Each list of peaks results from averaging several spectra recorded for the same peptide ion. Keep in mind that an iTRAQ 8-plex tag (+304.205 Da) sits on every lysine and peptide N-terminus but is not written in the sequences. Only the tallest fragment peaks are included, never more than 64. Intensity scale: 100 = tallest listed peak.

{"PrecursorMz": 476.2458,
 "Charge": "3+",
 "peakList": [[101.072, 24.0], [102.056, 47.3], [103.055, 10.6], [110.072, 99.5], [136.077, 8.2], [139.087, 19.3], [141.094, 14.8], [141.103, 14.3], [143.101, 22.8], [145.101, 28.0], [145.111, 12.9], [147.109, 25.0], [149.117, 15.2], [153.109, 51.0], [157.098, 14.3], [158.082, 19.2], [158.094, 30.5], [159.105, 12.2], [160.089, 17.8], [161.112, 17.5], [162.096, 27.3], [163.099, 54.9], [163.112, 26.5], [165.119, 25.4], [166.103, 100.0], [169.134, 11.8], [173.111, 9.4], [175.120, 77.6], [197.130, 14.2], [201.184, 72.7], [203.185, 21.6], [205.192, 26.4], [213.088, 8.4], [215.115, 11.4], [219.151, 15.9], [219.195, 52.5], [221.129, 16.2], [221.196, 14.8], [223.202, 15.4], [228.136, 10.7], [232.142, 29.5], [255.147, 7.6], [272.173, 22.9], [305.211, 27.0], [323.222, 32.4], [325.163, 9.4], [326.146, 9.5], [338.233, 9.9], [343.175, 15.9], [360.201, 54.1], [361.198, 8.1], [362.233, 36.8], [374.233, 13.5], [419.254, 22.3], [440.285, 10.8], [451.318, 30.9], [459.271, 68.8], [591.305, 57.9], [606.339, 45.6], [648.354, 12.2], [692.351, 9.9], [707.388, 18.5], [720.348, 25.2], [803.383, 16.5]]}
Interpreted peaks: 175.120 (y1), 232.142 (y2), 360.201 (y3), 459.271 (y4), 606.339 (y5), 707.388 (y6), 362.233 (b1), 419.254 (b2), 591.305 (b4), 720.348 (b5), 158.094 (y1-17), 215.115 (y2-17), 343.175 (y3-17), 803.383 (b6-18), 692.351 (a5), 101.072 (Imm-Q), 102.056 (Imm-E), 305.211 (intact tag), 361.198 (y3 13C)
Proposed peptides:
1) GGGDETFVQGR (99%)
Formula: C53[13C]7H95N18[15N]O21 | Theoretical neutral mass: 1425.7155 Da | Cleavages seen: 9 of 10 | From protein: Probable transcriptional regulatory protein YeeN (yeeN, P0A8A2) | Position in protein: 73-83 | Protein's organism: Escherichia coli

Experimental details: The material is from Escherichia coli. Fragmentation was done with HCD.